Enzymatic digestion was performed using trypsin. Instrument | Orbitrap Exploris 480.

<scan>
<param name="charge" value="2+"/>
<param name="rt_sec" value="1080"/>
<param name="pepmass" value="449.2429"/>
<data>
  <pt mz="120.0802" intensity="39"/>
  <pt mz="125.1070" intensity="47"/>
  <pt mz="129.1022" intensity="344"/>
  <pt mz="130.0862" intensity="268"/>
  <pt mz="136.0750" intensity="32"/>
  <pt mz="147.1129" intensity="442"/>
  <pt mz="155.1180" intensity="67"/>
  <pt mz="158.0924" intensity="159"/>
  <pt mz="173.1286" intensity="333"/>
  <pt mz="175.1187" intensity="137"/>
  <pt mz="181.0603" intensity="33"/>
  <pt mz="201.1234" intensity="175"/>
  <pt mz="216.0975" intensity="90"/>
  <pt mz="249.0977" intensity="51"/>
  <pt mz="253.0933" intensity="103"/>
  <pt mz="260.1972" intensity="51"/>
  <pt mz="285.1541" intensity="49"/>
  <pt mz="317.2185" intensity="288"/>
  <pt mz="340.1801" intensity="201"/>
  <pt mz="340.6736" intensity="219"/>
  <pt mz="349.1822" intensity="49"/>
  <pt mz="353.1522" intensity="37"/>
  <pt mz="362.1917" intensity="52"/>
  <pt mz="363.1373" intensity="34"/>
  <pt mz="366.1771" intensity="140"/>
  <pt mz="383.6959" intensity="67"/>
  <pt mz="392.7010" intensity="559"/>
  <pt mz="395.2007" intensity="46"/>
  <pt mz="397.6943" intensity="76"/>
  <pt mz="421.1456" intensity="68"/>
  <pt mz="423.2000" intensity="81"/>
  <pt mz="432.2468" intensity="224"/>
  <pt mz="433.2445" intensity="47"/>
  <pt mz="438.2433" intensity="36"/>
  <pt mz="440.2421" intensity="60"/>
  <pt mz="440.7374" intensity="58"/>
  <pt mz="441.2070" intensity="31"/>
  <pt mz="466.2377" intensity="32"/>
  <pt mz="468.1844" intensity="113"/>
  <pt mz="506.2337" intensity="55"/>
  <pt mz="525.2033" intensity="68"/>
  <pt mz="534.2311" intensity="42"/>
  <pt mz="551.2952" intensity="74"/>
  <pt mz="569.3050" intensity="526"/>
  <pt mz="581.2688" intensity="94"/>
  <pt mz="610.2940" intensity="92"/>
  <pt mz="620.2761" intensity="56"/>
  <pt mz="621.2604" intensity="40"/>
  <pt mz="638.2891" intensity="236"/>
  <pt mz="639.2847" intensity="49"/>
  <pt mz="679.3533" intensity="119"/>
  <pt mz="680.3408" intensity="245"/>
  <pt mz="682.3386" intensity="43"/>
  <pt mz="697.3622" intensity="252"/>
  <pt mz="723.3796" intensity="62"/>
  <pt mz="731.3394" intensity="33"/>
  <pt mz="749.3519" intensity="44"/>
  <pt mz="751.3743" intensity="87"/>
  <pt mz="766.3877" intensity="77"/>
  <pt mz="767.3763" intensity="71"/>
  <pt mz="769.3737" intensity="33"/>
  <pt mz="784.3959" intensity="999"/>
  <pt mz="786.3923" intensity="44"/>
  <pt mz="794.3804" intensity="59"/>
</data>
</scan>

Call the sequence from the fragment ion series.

A neutral mass of 896.471 Da follows from the precursor at m/z 449.2429 with charge 2+.

y ions read from the C-terminal end; the starting point is water plus a proton (19.018):
y1 147.1129: +128.0951 = K
y2 260.1972: +113.0843 = L/I
y3 317.2185: +57.0213 = G
y4 432.2468: +115.0283 = D
y5 569.3050: +137.0582 = H
y6 697.3622: +128.0572 = Q
y7 784.3959: +87.0337 = S
What is left from the last y ion to MH+: 113.08 = L/I

In the b series, reading runs from the N-terminus and begins at a proton (1.007):
b2 201.1234: +200.1161 = a gap (could be L/I + S, or T + V, in either order)
b4 466.2377: +265.1143 = a gap (could be H + Q, in either order)
b5 581.2688: +115.0311 = D
b6 638.2891: +57.0203 = G
b7 751.3743: +113.0852 = L/I
Delta (MH+ - H2O - last b): 128.09 = K

The spectrum matches LSQHDGLK, whose calculated mass is 896.472 Da. Note that the steps do not separate L from I.

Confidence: 99%
Ion assignments:
147.11 → y1
260.20 → y2
317.22 → y3
432.25 → y4
569.31 → y5
285.15 → y5^2+
697.36 → y6
349.18 → y6^2+
784.40 → y7
392.70 → y7^2+
201.12 → b2
466.24 → b4
581.27 → b5
638.29 → b6
751.37 → b7
129.10 → y1-H2O
130.09 → y1-NH3
551.30 → y5-H2O
679.35 → y6-H2O
680.34 → y6-NH3
340.18 → y6-H2O^2+
340.67 → y6-NH3^2+
766.39 → y7-H2O
383.70 → y7-H2O^2+
620.28 → b6-H2O
621.26 → b6-NH3
173.13 → a2
438.24 → a4
610.29 → a6
723.38 → a7
440.24 → prec-H2O^2+
216.10 → SQ internal
253.09 → HD internal
423.20 → HDGL internal
468.18 → SQHD internal